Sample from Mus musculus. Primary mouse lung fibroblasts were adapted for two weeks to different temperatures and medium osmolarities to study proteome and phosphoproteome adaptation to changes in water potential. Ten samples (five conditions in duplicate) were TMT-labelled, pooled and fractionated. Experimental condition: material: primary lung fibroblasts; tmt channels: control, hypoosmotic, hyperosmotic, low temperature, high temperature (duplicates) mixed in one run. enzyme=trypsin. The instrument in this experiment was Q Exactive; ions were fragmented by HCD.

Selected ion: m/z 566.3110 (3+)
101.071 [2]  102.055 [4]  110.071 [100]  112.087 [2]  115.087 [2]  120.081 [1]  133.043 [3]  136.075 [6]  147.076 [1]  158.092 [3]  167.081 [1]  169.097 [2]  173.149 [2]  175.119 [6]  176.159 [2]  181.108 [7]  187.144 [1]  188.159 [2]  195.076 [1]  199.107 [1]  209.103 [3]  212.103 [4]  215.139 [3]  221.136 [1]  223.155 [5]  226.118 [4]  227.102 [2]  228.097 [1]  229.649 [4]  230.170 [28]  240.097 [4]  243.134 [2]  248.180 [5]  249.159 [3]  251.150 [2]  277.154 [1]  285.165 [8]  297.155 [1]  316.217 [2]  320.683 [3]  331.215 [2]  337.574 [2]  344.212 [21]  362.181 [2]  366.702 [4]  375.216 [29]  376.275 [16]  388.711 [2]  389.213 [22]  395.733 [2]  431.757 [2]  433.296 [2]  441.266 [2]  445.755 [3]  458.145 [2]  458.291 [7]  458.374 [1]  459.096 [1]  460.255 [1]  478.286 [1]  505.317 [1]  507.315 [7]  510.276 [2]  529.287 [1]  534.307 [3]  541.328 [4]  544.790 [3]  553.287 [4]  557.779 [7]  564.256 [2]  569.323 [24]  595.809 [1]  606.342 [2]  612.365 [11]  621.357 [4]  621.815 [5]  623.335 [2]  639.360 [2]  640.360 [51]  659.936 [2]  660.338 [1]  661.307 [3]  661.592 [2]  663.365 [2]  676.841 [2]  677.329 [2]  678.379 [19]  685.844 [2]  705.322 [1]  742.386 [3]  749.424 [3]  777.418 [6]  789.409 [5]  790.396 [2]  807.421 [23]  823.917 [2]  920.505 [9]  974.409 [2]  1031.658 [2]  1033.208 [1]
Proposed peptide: (tmt)-NPQAHIEGNMK(tmt)
Match probability: 99%
Modified residues: a TMT 6/10/11-plex tag on the N-terminus and a TMT 6/10/11-plex tag on K11
Elemental formula: C67[13C]8H123N19[15N]2O21S
Calculated mass: 1695.9132 Da
Intensity explained: 68%
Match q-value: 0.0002
Organism: Mus musculus
Neutral mass: 1695.911 Da
Peaks accounted for: {"imm(Q)": 101.07, "imm(E)": 102.06, "imm(H)": 110.07, "int. AH-CO": 181.11, "int. AH": 209.10, "int. IE-CO": 215.14, "int. HI-CO": 223.16, "int. PQ": 226.12, "intact tag": 230.17, "int. IE": 243.13, "int. HI": 251.15, "int. PQA": 297.16, "a1": 316.22, "b1": 344.21, "y1": 376.28, "b5^2+": 389.21, "b2": 441.27, "b6^2+": 445.76, "y2": 507.32, "b7^2+": 510.28, "y7^2+": 529.29, "a3": 541.33, "b3": 569.32, "b9^2+": 595.81, "a4": 612.37, "y3": 621.36, "b4-NH3": 623.34, "b4": 640.36, "y4": 678.38, "a5": 749.42, "b5": 777.42, "y5-H2O": 789.41, "y5-NH3": 790.40, "y5": 807.42, "y6": 920.51}
Probable second peptide in the scan: (tmt)-TFQGPNC(cam)PATC(cam)GR, charge 3, m/z 565.60; its peaks: y1 175.12, b2 478.29, y5 564.26, b3 606.34, y6 661.31, b4 663.37